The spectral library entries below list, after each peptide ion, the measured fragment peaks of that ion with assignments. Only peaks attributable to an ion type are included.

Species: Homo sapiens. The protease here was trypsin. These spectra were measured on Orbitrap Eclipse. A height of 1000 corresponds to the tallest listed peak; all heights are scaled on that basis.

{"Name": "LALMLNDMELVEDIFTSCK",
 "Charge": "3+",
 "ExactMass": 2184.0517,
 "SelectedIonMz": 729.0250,
 "mzs": [185.128, 201.123, 229.118, 298.212, 337.153, 429.251, 438.201, 521.249, 585.269, 698.352, 771.405, 813.379, 924.411, 942.421, 1014.460, 1031.487, 1041.489, 1144.571, 1154.574, 1283.615],
 "intensities": [127, 69, 83, 124, 118, 112, 269, 77, 351, 172, 164, 434, 69, 1000, 81, 378, 447, 275, 151, 72],
 "ion": ["b2", "internal VE-CO", "internal VE", "b3", "y3", "b4", "y4", "y9++", "y5", "y6", "b7", "y7", "y8-H2O", "y8", "b9-NH3", "b9", "y9", "b10", "y10", "y11"]}
Reliability: 0.99